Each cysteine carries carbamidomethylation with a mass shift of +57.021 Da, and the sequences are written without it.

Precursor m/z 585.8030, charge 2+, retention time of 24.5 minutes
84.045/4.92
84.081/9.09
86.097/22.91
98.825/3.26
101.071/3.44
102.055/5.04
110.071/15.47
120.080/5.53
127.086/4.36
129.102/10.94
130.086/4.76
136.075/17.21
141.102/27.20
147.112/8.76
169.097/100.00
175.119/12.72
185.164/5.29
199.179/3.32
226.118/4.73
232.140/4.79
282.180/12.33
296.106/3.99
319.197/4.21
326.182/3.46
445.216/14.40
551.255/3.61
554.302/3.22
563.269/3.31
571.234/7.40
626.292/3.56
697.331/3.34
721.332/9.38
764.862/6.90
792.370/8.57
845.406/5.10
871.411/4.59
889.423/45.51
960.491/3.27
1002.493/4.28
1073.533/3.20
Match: PALPAGTEDTAK (99%)
Modified residues: none
Monoisotopic mass: 1169.5928 Da
Matched intensity: 72%
Precursor neutral mass: 1169.591 Da
Identified fragments: {"147.112": "y1 +K", "319.197": "y3 +TA", "563.269": "y5 +ED", "721.332": "y7 +GT", "792.370": "y8 +A", "889.423": "y9 +P", "445.216": "y9^2", "169.097": "b2 +PA", "282.180": "b3 +L", "129.102": "y1-H2O", "130.086": "y1-NH3", "871.411": "y9-H2O", "141.102": "a2", "226.118": "PAG internal", "571.234": "PAGTED internal", "84.045": "imm. E-H2O", "84.081": "imm. K-NH3", "86.097": "imm. L/I", "102.055": "imm. E"}

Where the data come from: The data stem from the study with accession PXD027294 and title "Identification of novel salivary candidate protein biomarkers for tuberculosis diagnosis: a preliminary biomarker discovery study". Organism: Homo sapiens. Proteins were digested with trypsin. Instrument and fragmentation method: Q Exactive, HCD.